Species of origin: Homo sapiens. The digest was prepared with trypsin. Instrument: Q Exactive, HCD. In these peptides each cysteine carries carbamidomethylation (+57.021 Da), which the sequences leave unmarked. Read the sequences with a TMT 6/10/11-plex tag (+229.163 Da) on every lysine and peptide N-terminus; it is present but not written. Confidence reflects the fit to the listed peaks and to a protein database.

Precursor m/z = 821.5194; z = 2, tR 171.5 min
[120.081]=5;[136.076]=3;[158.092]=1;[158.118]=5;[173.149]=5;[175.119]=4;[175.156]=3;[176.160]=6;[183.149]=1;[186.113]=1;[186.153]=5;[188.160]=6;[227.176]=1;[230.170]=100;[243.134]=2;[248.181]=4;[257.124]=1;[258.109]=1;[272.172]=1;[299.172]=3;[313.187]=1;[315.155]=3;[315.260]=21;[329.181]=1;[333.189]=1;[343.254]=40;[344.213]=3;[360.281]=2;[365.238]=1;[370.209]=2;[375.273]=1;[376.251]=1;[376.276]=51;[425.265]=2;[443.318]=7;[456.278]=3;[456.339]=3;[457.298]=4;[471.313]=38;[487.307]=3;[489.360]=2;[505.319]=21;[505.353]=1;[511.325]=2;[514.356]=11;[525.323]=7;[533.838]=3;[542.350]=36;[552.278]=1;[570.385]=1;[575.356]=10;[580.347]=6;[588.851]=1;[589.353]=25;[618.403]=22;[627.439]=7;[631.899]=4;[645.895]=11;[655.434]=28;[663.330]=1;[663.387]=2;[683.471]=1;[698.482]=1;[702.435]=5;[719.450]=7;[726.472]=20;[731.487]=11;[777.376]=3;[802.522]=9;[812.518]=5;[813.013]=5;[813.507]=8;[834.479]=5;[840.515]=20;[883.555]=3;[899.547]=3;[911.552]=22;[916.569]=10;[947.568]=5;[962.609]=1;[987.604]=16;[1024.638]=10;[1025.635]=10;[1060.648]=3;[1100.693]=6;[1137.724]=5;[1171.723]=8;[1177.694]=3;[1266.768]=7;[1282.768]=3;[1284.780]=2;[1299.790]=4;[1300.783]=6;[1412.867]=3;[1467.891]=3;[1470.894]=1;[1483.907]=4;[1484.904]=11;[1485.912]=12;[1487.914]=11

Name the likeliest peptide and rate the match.
LQALANALLEK, 99%

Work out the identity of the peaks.
internal LL = 227.176; tag ion = 230.170; internal LE = 243.134; internal ANA = 257.124; internal LAN = 299.172; internal QAL = 313.187; a1 = 315.260; b1 = 343.254; internal ALAN = 370.209; y1 = 376.276; a2 = 443.318; b2 = 471.313; y2-H2O = 487.307; y2 = 505.319; a3 = 514.356; b3-NH3 = 525.323; b3 = 542.350; y3 = 618.403; a4 = 627.439; b4 = 655.434; b5 = 726.472; y4 = 731.487; y5 = 802.522; precursor-H2O++ = 812.518; precursor-NH3++ = 813.013; precursor-NH3++ isotope = 813.507; b6 = 840.515; a7 = 883.555; y6-NH3 = 899.547; b7 = 911.552; y6 = 916.569; y7 = 987.604; b8 = 1024.638; b8 isotope = 1025.635; y8 = 1100.693; b9 = 1137.724; y9 = 1171.723; b10 = 1266.768; y10-NH3 = 1282.768; y10 = 1299.790

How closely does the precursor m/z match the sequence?
theoretical_mz=821.5188; error=+0.7 ppm.

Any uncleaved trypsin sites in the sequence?
No missed sites.

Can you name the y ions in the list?
y1, y2, y3, y4, y5, y6, y7, y8, y9 and y10.